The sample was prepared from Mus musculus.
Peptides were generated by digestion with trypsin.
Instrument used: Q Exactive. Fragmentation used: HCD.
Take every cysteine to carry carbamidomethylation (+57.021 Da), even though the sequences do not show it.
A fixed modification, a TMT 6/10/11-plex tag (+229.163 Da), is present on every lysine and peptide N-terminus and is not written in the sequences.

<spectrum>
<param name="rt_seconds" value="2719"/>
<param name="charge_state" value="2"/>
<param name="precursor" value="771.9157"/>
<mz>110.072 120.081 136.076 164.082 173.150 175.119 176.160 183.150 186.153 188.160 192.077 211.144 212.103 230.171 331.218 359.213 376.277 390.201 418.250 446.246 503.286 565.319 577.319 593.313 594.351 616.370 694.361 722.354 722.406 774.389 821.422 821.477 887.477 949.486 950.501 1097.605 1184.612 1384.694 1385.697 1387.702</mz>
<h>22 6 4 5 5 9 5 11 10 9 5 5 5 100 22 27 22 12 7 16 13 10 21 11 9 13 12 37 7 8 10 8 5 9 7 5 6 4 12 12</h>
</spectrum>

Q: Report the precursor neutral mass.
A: A neutral mass of 1541.817 Da follows from (m/z − 1.00728) × 2.

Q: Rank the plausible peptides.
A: ESFEVQW[Dioxidation]K (strong)

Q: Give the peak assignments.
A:
120.081: imm F
230.171: whole tag
331.218: a(1)
359.213: b(1)
376.277: y(1)
418.250: a(2)
446.246: b(2)
565.319: a(3)
577.319: y(2)-NH3
593.313: b(3)
594.351: y(2)
694.361: a(4)
722.354: b(4)
722.406: y(3)
821.422: b(5)
821.477: y(4)
949.486: b(6)
950.501: y(5)
1184.612: y(7)

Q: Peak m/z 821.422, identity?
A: That peak, m/z 821.422, is b(5): the first 5 residues (ESFEV), charge 1+.

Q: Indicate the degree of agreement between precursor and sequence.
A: The error is +2.4 ppm, given a calculated m/z of 771.9139.

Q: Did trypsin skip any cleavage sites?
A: None were missed.

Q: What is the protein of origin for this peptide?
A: Titin (Ttn, A2ASS6), residues 14367 to 14374.